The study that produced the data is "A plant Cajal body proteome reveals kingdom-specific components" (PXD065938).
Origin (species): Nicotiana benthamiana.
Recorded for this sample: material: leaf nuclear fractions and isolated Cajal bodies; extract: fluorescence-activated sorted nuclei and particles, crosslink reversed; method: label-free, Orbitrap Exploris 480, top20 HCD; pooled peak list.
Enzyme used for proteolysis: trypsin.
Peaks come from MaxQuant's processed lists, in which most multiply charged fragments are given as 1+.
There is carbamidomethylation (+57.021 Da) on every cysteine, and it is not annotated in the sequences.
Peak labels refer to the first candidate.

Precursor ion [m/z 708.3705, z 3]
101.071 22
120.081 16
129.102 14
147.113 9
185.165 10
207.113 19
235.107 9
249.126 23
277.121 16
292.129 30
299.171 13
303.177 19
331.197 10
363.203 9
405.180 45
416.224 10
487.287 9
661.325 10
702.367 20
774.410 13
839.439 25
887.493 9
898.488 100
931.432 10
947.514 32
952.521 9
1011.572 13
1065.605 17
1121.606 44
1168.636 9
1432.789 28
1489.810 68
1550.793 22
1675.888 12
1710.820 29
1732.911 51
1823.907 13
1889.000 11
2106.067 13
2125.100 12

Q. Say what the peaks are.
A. 1489.810 (y16), 1732.911 (y18), 292.129 (b3), 1432.789 (y15), 839.439 (y9), 207.113 (a2), 1065.605 (y11), 120.081 (immonium F), 129.102 (y1-H2O), 299.171 (y7-H2O(2+)), 1675.888 (y17), 1889.000 (y20), 487.287 (y5), 235.107 (b2), 952.521 (y10), 147.113 (y1)

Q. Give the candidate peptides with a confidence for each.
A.
- SFGVGWGPNGVLIHSGAPVGSK | very high